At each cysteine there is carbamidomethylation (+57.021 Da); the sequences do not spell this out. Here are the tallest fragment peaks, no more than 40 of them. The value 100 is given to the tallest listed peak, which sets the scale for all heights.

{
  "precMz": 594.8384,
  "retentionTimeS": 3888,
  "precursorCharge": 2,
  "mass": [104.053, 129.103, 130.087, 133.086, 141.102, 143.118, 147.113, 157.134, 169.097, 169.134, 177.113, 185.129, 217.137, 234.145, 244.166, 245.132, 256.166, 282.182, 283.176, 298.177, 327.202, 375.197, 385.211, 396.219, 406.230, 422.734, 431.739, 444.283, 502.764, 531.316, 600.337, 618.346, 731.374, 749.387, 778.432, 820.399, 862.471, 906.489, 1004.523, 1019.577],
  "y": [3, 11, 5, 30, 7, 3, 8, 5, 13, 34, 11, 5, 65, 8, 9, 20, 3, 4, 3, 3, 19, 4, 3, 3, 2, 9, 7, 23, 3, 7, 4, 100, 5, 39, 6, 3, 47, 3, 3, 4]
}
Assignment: [Acetyl]-RKIMSSPLSK, highly likely
Monoisotopic mass: 1187.6696 Da
Precursor error: -6.2 ppm
Intensity explained: 68%
Backbone bonds with an ion: 7 of 9
Precursor neutral mass: 1187.662 Da
Fragment ions: 104.053 = Imm-M | 129.103 = y1-H2O | 130.087 = y1-NH3 | 147.113 = y1 | 217.137 = internal IM-CO | 234.145 = y2 | 245.132 = internal IM | 298.177 = internal SPL | 375.197 = y7 2+ | 385.211 = internal SSPL | 422.734 = y8-H2O 2+ | 431.739 = y8 2+ | 444.283 = y4 | 531.316 = y5 | 600.337 = y6-H2O | 618.346 = y6 | 731.374 = y7-H2O | 749.387 = y7 | 862.471 = y8

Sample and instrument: The sample is from Homo sapiens. Sample conditions: material: colorectal tissue, microdissected cells (FFPE); clinical group: adenoma. Digest: trypsin. Frag. method: HCD.